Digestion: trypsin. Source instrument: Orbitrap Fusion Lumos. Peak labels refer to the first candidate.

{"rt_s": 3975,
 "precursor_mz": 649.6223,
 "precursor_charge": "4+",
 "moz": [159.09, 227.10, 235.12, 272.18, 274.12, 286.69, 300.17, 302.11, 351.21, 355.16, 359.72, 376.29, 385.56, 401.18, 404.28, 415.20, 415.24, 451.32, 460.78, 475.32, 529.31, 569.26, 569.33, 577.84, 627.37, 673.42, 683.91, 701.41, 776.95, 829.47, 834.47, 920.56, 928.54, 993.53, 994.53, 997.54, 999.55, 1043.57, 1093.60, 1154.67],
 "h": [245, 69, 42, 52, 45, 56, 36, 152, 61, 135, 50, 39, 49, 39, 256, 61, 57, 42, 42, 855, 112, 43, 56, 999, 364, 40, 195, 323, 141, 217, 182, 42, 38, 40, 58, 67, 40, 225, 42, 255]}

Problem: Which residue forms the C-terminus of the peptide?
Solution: R, that is, arginine.

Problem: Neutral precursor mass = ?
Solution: M = (m/z − 1.00728) × 4 = 2594.460 Da.

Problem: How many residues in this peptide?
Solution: It contains 17 residues.

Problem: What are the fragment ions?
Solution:
| m/z | ion |
|---|---|
| 920.56 | y5 |
| 460.78 | y5++ |
| 529.31 | y6++ |
| 1154.67 | y7 |
| 577.84 | y7++ |
| 385.56 | y7+++ |
| 627.37 | y8++ |
| 683.91 | y9++ |
| 776.95 | y10++ |
| 834.47 | y11++ |
| 404.28 | b1 |
| 475.32 | b2 |
| 701.41 | b4 |
| 829.47 | b5 |
| 928.54 | b6 |
| 1043.57 | b7 |
| 569.33 | y7-NH3++ |
| 376.29 | a1 |
| 673.42 | a4 |
| 227.10 | internal-PE |
| 235.12 | internal-PH |
| 272.18 | internal-WI-CO |
| 274.12 | internal-DW-CO |
| 300.17 | internal-WI |
| 302.11 | internal-DW |
| 355.16 | internal-PEQ |
| 401.18 | internal-VDW |
| 415.20 | internal-DWI |
| 569.26 | internal-PEQVD |
| 159.09 | imm W |

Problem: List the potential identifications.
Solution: [TMTpro]-VAPEQVDWIVPHQANK[TMTpro]R [0.99]

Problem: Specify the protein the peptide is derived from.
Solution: Beta-ketoacyl-[acyl-carrier-protein] synthase III (fabH, Q6MLJ5), residues 247 to 263.

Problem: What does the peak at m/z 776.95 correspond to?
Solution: The m/z 776.95 peak is y10++, meaning the last 10 residues (WIVPHQANKR), charge 2+.